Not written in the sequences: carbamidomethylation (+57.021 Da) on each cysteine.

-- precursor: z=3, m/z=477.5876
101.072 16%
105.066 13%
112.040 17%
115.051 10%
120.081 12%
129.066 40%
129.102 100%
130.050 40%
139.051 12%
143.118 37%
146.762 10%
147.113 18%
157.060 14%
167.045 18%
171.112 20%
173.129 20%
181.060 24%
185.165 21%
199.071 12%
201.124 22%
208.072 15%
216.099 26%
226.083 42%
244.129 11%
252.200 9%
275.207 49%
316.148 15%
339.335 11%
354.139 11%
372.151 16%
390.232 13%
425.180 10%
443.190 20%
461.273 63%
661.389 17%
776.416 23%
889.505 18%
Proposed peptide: [Acetyl]-NSQAVIDSIADKK [90%]
Modifications: acetylation on the N-terminus
Share of listed intensity explained: 74%
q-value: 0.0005
From protein: Small ribosomal subunit protein bS20 (rpsT, Q0K781)
Species: Cupriavidus necator
What each peak is: 101.072 Imm-Q; 129.066 a(1); 129.102 y(1)-H2O; 143.118 int. AV-CO; 147.113 y(1); 157.060 b(1); 171.112 int. AV; 173.129 int. SI-CO; 201.124 int. SI; 216.099 a(2); 226.083 b(2)-H2O; 244.129 int. DK; 275.207 y(2); 316.148 int. IDS; 354.139 b(3)-H2O; 372.151 b(3); 390.232 y(3); 425.180 b(4)-H2O; 443.190 b(4); 461.273 y(4); 661.389 y(6); 776.416 y(7); 889.505 y(8)

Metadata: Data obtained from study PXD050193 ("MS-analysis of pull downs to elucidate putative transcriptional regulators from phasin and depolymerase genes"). Sample species: Cupriavidus necator H16. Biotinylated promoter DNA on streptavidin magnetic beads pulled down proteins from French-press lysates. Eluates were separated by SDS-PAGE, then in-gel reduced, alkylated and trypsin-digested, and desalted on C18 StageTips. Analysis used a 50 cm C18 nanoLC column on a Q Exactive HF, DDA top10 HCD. Recorded for this sample: strain: Re2058/pCB113 (derived from H16); material: promoter pull-down eluate from crude protein extract; medium: mineral salts medium with canola oil and urea; treatment: promoter DNA pull-down. The peptides come from proteins digested with trypsin. Tandem mass spectra were obtained on Q Exactive HF. Fragment m/z values are singly charged equivalents where a charge could be assigned, and as recorded otherwise.